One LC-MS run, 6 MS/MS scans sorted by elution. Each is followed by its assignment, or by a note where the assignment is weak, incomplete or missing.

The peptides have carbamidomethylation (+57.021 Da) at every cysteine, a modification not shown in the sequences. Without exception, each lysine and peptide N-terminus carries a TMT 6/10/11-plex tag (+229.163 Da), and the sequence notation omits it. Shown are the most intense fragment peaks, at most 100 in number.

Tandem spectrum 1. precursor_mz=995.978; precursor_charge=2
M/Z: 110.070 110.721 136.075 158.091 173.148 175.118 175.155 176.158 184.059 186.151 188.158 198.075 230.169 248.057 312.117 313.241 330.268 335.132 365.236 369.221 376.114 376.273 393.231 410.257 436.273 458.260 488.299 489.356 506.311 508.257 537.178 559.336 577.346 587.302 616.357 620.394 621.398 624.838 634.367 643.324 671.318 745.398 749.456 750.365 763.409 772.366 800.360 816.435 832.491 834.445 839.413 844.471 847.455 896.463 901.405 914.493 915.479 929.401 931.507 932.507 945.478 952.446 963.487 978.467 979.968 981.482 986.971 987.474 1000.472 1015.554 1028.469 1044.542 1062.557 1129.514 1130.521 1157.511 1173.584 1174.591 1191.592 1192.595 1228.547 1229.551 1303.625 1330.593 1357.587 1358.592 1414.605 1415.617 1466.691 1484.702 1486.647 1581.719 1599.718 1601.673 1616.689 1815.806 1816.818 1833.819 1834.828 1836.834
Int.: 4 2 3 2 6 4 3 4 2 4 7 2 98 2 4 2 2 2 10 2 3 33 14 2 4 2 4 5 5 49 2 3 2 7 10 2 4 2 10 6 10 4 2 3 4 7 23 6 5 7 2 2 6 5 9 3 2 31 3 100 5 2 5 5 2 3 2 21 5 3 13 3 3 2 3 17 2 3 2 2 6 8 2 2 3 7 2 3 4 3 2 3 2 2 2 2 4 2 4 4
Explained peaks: no assignments
Suggested sequence: no peptide assigned

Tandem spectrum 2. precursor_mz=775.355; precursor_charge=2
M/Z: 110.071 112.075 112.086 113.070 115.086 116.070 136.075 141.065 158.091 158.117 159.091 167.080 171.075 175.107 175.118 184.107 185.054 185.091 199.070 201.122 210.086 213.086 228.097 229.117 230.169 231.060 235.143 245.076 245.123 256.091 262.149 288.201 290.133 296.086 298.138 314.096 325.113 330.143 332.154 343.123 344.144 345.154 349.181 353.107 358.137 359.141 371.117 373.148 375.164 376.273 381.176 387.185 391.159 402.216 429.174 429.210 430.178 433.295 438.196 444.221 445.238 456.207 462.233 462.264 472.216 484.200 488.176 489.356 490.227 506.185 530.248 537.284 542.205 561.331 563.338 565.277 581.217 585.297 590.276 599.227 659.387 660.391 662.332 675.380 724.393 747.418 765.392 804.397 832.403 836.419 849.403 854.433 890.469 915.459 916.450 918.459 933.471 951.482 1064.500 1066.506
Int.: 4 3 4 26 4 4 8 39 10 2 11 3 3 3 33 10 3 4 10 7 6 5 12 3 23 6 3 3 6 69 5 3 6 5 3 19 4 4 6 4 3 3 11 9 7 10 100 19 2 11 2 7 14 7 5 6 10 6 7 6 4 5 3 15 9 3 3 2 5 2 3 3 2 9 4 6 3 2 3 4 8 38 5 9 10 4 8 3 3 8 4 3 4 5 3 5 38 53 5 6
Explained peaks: no assignments
Suggested sequence: no confident match

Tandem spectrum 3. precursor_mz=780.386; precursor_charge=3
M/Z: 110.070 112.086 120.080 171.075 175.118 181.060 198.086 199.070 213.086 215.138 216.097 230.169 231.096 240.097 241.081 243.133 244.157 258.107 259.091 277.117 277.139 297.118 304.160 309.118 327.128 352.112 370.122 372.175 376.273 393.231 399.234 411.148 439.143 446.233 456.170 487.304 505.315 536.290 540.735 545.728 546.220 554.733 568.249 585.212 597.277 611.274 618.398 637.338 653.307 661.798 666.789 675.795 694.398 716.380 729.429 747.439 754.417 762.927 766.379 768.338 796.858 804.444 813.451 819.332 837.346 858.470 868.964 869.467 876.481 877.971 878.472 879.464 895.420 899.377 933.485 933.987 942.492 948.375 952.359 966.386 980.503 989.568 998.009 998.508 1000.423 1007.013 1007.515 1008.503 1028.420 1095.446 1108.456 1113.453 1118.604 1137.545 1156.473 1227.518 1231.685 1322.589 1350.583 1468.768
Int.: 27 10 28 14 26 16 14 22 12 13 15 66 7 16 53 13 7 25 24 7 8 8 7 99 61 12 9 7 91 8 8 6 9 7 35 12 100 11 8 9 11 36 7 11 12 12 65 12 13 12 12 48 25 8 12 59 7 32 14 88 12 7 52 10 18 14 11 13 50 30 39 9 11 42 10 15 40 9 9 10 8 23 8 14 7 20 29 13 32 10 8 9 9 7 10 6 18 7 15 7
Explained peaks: no assignments
Suggested sequence: unknown

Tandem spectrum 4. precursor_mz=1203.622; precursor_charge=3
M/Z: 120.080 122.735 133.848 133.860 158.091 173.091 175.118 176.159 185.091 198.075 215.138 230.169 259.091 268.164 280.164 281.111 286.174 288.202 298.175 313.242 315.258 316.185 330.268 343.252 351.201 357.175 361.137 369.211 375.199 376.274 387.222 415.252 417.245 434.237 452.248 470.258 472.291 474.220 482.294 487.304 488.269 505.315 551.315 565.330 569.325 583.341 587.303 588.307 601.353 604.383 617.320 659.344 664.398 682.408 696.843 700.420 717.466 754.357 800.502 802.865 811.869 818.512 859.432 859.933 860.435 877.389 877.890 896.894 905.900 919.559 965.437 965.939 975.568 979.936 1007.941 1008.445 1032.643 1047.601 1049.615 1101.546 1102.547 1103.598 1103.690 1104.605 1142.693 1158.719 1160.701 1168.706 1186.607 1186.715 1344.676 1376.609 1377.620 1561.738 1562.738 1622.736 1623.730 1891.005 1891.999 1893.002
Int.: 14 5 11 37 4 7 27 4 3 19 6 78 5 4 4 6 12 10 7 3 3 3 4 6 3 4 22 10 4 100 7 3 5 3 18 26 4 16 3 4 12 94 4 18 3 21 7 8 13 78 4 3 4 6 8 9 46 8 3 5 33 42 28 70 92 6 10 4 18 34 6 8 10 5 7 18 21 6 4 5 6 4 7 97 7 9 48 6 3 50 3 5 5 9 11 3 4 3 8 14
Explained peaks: no assignments
Suggested sequence: unidentified

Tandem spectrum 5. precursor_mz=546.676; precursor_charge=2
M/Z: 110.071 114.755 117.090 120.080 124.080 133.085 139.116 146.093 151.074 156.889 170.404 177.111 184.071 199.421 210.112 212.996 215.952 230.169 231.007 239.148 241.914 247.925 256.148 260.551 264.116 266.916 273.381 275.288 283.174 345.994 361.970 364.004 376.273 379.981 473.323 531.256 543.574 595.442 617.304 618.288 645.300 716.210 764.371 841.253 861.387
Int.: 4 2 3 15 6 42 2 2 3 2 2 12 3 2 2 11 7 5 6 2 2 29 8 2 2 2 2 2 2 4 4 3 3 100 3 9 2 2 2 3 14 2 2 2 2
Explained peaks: no assignments
Suggested sequence: no confident match

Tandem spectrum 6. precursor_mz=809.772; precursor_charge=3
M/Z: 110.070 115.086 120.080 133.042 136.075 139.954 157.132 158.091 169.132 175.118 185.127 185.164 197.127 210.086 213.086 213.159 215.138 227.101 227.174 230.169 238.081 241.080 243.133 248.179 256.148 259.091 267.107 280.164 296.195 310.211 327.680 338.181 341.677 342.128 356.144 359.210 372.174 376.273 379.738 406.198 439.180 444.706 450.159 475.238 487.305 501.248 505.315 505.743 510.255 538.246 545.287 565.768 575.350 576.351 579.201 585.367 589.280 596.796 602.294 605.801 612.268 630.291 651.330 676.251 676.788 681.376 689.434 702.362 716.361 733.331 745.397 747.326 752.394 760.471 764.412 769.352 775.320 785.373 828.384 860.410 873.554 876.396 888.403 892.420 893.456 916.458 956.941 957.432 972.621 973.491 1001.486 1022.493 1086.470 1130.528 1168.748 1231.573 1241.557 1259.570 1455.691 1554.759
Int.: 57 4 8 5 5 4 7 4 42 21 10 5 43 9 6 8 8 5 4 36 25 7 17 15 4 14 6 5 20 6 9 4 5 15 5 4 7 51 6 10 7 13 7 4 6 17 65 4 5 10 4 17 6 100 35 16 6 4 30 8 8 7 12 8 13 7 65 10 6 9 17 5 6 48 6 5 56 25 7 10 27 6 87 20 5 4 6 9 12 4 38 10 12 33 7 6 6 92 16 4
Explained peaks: no assignments
Suggested sequence: unidentified

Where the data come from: Protein cleavage by trypsin. Fragmentation was carried out by HCD.